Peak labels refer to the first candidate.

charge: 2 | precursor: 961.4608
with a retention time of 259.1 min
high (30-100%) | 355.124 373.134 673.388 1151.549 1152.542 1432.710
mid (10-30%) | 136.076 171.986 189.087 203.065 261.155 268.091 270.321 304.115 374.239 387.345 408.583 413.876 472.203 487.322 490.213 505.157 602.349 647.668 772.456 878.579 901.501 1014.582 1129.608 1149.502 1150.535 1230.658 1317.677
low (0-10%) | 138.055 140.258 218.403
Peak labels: y2 +NK at 261.155; y3 +L at 374.239; y4 +I at 487.322; y5 +D at 602.349; y6 +A at 673.388; y7 +V at 772.456; y8 +E at 901.501; y9 +I at 1014.582; y10 +D at 1129.608; y11 +T at 1230.658; y12 +S at 1317.677; y13 +D at 1432.710; b2 +SD at 203.065; b3 +T at 304.115; b5 +SV at 490.213; b4-H2O at 373.134; b5-H2O at 472.203; int. TS at 189.087
Best hit: SDTSVDSTDIEVADILNK [very likely]
Modified residues: none | Elemental formula: C79H132N20O35 | Mass error: -4.9 ppm | Explained intensity: 61% | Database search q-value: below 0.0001 | Residues the ladder does not order: S1-D2, S4-V5, N17-K18

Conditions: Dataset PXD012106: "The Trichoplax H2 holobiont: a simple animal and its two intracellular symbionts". Species: Trichoplax sp. H2. Recorded for this sample: material: whole animals. Digestion of the proteins employed trypsin. Setup: Q Exactive, HCD.